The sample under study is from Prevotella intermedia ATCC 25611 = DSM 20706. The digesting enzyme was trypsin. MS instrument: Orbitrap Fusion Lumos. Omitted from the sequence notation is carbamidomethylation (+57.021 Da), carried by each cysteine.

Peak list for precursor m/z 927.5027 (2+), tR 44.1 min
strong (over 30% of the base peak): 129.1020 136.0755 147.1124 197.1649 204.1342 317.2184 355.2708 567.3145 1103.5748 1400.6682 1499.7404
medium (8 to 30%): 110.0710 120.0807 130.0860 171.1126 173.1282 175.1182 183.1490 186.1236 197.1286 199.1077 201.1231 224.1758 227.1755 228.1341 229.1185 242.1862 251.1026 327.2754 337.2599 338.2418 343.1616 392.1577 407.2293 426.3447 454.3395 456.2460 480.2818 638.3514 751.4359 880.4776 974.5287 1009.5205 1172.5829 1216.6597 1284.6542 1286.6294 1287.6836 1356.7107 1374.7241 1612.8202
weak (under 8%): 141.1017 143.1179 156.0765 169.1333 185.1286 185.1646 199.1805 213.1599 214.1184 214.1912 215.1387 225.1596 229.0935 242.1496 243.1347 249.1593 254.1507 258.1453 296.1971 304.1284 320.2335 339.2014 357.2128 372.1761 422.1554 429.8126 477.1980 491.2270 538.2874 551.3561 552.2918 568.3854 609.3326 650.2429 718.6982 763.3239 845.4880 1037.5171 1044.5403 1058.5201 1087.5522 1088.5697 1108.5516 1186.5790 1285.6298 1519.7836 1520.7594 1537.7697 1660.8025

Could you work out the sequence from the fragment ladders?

The neutral mass calculated from the precursor m/z 927.5027 and charge 2+ is 1852.991 Da.

y ions, from the C-terminus, starting at water plus a proton (19.018):
y1 147.1124: +128.0946 = K
y2 204.1342: +57.0218 = G
y3 317.2184: +113.0842 = L/I
y4 480.2818: +163.0634 = Y
y5 567.3145: +87.0327 = S
y6 638.3514: +71.0369 = A
y7 751.4359: +113.0845 = L/I
y8 880.4776: +129.0417 = E
y9 1009.5205: +129.0429 = E
y10 1172.5829: +163.0624 = Y
y11 1286.6294: +114.0465 = N
y12 1400.6682: +114.0388 = N
y13 1499.7404: +99.0722 = V
y14 1612.8202: +113.0798 = L/I
Delta (MH+ - last y): 241.18 = possibly K + L/I

Reading from the N-terminal end, the b series starts at a proton (1.007):
b2 242.1862: +241.1789 = possibly K + L/I
b3 355.2708: +113.0846 = L/I
b4 454.3395: +99.0687 = V
b5 568.3854: +114.0459 = N
b7 845.4880: +277.1026 = possibly N + Y
b8 974.5287: +129.0407 = E
b9 1103.5748: +129.0461 = E
b10 1216.6597: +113.0849 = L/I
b11 1287.6836: +71.0239 = A
b12 1374.7241: +87.0405 = S

That gives {241.1789}LVNNYEELASYLGK; these steps do not settle the rest. Leu and Ile weigh the same, so both are written L.

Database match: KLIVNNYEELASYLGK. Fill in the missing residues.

241.1789 Da is KL, whose residues add up to 241.179.
Peptide mass: 1852.993 Da (calculated).

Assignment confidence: 99%
Assigned peaks: 129.1020 -> y1-H2O | 130.0860 -> y1-NH3 | 136.0755 -> Imm-Y | 143.1179 -> internal LG-CO | 147.1124 -> y1 | 171.1126 -> internal LG | 185.1286 -> internal LA | 185.1646 -> internal IV-CO | 186.1236 -> y2-H2O | 199.1805 -> internal LI-CO | 204.1342 -> y2 | 213.1599 -> internal IV | 214.1184 -> internal VN | 214.1912 -> a2 | 215.1387 -> internal EL-CO | 224.1758 -> b2-H2O | 225.1596 -> b2-NH3 | 227.1755 -> internal LI | 229.0935 -> internal NN | 242.1862 -> b2 | 243.1347 -> internal EL | 251.1026 -> internal SY | 317.2184 -> y3 | 327.2754 -> a3 | 337.2599 -> b3-H2O | 338.2418 -> b3-NH3 | 355.2708 -> b3 | 372.1761 -> internal EEL | 392.1577 -> internal NNY | 422.1554 -> internal YEE | 426.3447 -> a4 | 454.3395 -> b4 | 480.2818 -> y4 | 491.2270 -> internal VNNY | 551.3561 -> b5-NH3 | 552.2918 -> b9++ | 567.3145 -> y5 | 568.3854 -> b5 | 638.3514 -> y6 | 751.4359 -> y7 | 845.4880 -> b7 | 880.4776 -> y8 | 974.5287 -> b8 | 1009.5205 -> y9 | 1103.5748 -> b9 | 1172.5829 -> y10 | 1216.6597 -> b10 | 1286.6294 -> y11 | 1287.6836 -> b11 | 1356.7107 -> b12-H2O | 1374.7241 -> b12 | 1400.6682 -> y12 | 1499.7404 -> y13 | 1519.7836 -> b13-H2O | 1520.7594 -> b13-NH3 | 1612.8202 -> y14